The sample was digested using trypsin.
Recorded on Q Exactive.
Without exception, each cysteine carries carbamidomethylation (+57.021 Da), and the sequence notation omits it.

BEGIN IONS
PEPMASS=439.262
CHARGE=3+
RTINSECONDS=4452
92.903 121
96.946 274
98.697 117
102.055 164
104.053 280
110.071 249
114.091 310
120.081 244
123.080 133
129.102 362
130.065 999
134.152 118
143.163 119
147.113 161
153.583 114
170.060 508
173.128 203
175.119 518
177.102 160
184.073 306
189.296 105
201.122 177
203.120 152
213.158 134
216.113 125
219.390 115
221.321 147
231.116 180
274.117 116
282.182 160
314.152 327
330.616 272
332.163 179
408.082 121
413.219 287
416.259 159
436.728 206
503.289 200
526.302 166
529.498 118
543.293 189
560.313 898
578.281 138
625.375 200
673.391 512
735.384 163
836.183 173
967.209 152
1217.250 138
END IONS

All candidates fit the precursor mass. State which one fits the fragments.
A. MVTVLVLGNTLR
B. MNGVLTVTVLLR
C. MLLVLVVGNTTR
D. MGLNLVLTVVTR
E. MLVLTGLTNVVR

It is A, MVTVLVLGNTLR. Matched ions (b and y): 6 for A, 1 for B, 1 for C, 1 for D and 1 for E.

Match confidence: almost certain, 99%
Interpreted peaks: 104.053 [imm. M], 175.119 [y1], 203.120 [a2], 231.116 [b2], 314.152 [b3-18], 332.163 [b3], 413.219 [b4-18], 503.289 [y4], 526.302 [b5-18], 543.293 [y5-17], 560.313 [y5], 625.375 [b6-18], 673.391 [y6]